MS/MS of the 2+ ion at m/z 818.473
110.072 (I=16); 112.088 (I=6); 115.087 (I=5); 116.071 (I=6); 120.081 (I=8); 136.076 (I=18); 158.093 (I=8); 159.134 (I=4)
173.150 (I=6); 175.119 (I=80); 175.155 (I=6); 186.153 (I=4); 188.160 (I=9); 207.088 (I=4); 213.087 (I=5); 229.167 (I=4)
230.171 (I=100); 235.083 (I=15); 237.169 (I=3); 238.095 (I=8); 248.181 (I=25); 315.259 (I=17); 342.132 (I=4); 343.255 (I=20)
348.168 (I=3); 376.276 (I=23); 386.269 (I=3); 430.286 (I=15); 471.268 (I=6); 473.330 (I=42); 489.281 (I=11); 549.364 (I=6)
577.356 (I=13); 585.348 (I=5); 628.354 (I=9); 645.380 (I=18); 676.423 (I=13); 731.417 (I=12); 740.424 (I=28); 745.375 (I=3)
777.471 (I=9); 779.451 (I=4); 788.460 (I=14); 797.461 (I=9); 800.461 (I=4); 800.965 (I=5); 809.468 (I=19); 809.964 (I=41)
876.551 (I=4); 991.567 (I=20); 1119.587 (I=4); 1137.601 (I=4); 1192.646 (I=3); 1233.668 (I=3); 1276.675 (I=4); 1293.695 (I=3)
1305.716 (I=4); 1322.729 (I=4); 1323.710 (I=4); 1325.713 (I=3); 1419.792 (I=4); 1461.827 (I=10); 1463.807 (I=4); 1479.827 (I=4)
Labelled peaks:
m/z 175.119: y1
m/z 645.380: y5
m/z 1293.695: y11
m/z 343.255: b1
m/z 430.286: b2
m/z 577.356: b3
m/z 676.423: b4
m/z 777.471: b5
m/z 991.567: b7
m/z 1192.646: b9
m/z 1305.716: b10
m/z 1461.827: b11
m/z 731.417: b11^2
m/z 158.093: y1-NH3
m/z 628.354: y5-NH3
m/z 1276.675: y11-NH3
m/z 315.259: a1
m/z 549.364: a3
m/z 809.468: p-H2O^2
m/z 809.964: p-NH3^2
m/z 471.268: int SNLR
m/z 112.088: Imm-R-NH3
m/z 120.081: Imm-F
m/z 230.171: whole tag
Interpretation: [+229.1629]-LSFVTVDSNLRR, probability 0.99
Theoretical neutral mass: 1634.9307 Da
Explained intensity: 57%
Bond coverage: 9 of 11
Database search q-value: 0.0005
Precursor neutral mass: 1634.931 Da

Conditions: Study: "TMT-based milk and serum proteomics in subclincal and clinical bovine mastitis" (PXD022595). The sample was prepared from Bos taurus. Cleaved with trypsin. Analysis was carried out on Q Exactive.